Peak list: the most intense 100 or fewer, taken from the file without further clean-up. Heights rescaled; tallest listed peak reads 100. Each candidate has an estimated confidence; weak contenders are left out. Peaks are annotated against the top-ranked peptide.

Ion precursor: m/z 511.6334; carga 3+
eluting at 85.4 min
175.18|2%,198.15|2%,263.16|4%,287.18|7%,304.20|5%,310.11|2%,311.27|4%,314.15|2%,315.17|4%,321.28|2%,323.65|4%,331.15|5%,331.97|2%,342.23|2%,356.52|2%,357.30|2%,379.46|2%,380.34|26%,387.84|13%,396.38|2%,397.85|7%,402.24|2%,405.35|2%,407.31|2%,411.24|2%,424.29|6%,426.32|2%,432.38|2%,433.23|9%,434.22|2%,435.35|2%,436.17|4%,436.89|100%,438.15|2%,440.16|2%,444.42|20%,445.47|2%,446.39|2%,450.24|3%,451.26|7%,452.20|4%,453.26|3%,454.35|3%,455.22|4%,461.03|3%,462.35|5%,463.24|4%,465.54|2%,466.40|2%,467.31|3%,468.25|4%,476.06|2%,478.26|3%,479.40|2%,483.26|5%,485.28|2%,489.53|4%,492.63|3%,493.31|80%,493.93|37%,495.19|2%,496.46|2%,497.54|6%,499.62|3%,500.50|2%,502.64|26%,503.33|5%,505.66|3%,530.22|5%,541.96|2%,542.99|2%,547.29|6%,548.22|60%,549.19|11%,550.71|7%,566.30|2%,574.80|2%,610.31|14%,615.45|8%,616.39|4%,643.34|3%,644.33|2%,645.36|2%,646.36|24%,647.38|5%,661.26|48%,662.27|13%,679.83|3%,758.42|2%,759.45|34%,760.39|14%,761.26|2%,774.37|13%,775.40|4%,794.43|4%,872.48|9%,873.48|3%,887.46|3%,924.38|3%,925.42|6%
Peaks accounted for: y2 = 304.20, y5^2 = 331.15, b4^2 = 380.34, y6^2 = 387.84, y3 = 433.23, b5^2 = 436.89, y7^2 = 444.42, b6^2 = 493.31, y8^2 = 493.93, b2 = 547.29, y4 = 548.22, y4+i = 549.19, b8^2 = 615.45, b3 = 646.36, b3+i = 647.38, y5 = 661.26, y5+i = 662.27, b4 = 759.45, b4+i = 760.39, y6 = 774.37, y6+i = 775.40, b5 = 872.48, b5+i = 873.48, y7 = 887.46
Peptide: [TMTpro]-ELVLLLDEER (prob. 0.99)
Precursor error: +0.1 ppm; Share of listed intensity explained: 68%; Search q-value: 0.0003; Protein's organism: Homo sapiens; Measured neutral mass: 1531.878 Da

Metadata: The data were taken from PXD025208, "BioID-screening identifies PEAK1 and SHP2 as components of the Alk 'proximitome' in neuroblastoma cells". The sample under study is from Homo sapiens. Experimental condition: strain: neuroblastoma cell line expressing inducible ALK-BirA*; material: cells; extract: streptavidin pull-down of biotinylated proteins. Enzyme used for proteolysis: trypsin. Peptides were fragmented with CID and the spectra were recorded on Orbitrap Fusion Lumos. MS2 resolution: low (0.5 m/z tolerance).